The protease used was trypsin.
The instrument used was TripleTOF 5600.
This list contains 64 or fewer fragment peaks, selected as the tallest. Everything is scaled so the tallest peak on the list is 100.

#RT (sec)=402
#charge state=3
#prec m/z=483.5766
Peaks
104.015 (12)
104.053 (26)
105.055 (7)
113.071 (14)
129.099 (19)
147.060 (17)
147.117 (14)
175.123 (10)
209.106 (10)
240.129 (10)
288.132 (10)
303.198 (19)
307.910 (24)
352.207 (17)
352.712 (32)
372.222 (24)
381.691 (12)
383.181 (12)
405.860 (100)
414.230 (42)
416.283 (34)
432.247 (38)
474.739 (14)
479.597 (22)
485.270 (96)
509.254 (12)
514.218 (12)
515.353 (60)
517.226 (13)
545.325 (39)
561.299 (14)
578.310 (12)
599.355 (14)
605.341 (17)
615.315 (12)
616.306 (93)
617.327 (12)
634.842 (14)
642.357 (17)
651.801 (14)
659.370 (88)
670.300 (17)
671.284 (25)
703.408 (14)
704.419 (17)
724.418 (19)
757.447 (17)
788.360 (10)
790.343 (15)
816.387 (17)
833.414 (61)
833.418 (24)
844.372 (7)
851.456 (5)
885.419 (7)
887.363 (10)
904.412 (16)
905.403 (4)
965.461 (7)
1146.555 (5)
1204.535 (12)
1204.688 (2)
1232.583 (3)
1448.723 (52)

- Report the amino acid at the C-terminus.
  Lysine [K].

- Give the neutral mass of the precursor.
  A neutral mass of 1447.708 Da follows from (m/z − 1.00728) × 3.

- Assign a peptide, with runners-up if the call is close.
  #1 KVDAAMC(pam)NIEGVK | 0.99

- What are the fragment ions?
  104.053 immonium M | 303.198 y3+ | 414.230 b4+ | 432.247 y4+ | 485.270 b5+ | 509.254 b9++ | 545.325 y5+ | 616.306 b6+ | 642.357 y6-NH3+ | 651.801 b12++ | 659.370 y6+ | 816.387 y7-NH3+ | 833.418 y7+ | 887.363 b8-NH3+ | 904.412 b8+ | 1204.535 y11-NH3+ | 1448.723 parent+